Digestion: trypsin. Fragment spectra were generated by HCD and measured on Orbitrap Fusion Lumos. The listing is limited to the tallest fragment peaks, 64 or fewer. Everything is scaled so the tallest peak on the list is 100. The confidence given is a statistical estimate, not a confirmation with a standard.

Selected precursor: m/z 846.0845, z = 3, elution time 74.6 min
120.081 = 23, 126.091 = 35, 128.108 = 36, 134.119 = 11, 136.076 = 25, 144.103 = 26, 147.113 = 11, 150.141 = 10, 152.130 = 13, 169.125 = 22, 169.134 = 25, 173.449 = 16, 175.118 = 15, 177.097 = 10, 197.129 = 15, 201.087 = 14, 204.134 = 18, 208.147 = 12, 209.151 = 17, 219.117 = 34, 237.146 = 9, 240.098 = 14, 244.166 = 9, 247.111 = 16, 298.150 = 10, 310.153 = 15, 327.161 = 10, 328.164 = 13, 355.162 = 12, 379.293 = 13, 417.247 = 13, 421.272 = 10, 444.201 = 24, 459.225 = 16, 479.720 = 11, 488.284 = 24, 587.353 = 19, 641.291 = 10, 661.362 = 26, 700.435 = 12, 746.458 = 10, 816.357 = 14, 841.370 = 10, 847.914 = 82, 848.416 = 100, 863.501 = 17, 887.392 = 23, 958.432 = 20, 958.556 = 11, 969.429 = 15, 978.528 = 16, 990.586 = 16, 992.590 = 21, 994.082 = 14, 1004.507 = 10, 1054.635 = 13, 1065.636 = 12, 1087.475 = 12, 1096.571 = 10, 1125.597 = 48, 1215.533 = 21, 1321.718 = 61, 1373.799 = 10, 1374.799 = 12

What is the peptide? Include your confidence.
MVPQESQSAEQPVFDYLVANVGK, 99%

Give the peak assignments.
120.081 (imm(F)) | 136.076 (imm(Y)) | 147.113 (y1) | 204.134 (y2) | 355.162 (internal-PQE) | 417.247 (y4) | 459.225 (internal-PVFD) | 488.284 (y5) | 587.353 (y6) | 661.362 (y12++) | 700.435 (y7) | 863.501 (y8) | 887.392 (b8) | 958.432 (b9) | 978.528 (y9) | 1087.475 (b10) | 1125.597 (y10) | 1215.533 (b11) | 1321.718 (y12)